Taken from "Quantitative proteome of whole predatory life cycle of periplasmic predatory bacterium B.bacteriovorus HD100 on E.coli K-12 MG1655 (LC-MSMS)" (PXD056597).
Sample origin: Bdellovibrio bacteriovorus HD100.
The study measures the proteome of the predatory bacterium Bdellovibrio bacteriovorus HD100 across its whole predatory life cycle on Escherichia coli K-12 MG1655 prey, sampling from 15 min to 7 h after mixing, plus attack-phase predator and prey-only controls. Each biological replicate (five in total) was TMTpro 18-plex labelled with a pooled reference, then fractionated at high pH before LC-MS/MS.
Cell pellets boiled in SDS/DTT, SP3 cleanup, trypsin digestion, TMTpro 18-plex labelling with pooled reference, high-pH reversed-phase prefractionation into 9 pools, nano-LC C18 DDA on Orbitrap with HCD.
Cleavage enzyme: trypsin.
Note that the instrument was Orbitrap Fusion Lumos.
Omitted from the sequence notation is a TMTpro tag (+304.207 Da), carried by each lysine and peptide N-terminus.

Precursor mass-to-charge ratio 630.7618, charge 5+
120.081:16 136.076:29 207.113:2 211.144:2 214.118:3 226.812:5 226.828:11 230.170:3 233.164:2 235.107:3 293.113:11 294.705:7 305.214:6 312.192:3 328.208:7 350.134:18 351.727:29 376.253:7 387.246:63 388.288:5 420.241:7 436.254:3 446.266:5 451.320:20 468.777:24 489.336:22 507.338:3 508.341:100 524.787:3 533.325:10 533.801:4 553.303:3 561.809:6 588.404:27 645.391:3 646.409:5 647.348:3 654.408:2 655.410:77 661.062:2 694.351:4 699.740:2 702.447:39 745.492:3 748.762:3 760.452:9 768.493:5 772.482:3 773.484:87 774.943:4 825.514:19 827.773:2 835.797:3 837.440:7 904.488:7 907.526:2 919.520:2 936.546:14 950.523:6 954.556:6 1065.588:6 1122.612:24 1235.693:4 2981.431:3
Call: DLLNFFDKPKDPLSFDAVR [90%]
Modified residues: only the fixed ones; Mass error: -0.5 ppm; Intensity explained: 9%; Stretches of unproven order: F6-D7, P9-D11, P12-L13, S14-R19
Peak labels: 694.351 -> y6 | 904.488 -> y8 | 774.943 -> y11++ | 661.062 -> y12+++ | 420.241 -> b1 | 533.325 -> b2 | 646.409 -> b3 | 760.452 -> b4 | 907.526 -> b5 | 120.081 -> Imm-F | 305.214 -> whole tag